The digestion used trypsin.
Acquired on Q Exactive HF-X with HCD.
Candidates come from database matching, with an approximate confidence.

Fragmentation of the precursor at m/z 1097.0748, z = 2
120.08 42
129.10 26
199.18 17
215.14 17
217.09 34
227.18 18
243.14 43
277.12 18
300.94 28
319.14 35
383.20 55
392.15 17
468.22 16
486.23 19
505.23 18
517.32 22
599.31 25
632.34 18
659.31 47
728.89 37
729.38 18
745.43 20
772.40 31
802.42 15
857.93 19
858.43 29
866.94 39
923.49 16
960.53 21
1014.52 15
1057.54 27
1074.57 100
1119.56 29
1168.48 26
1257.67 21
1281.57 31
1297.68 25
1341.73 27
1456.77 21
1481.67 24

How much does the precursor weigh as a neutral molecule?
With 1.00728 as the proton mass, (m/z − 1.00728) × 2 = 2192.135 Da.

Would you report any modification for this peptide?
None.

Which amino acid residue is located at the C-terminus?
Serine (S)

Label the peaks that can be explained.
y10 (1119.56), b5 (517.32), b6 +D (632.34), b7 +L (745.43), b9 +NT (960.53), b10 +N (1074.57), b13 +PGL (1341.73), b14 +D (1456.77), b14 2+ (728.89), b15 2+ +F (802.42), b16 2+ +E (866.94), b17 2+ +L (923.49), y2-H2O (217.09), b10-NH3 (1057.54), b16-H2O 2+ (857.93), b16-NH3 2+ (858.43), LL-CO internal (199.18), LL internal (227.18), FE internal (277.12), PGLD internal (383.20), DFE internal (392.15), LDFE internal (505.23), PGLDFE internal (659.31), Imm-F (120.08)

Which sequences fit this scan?
- KFAGLDLNTNPGLDFELLES (prob. 99%)
Probably co-isolated: ELQDIISILGM[+15.9949]DELSDEEK [z=2] - b2 (243.14), b4 (486.23), b5 (599.31), y10 (1168.48), y11 (1281.57)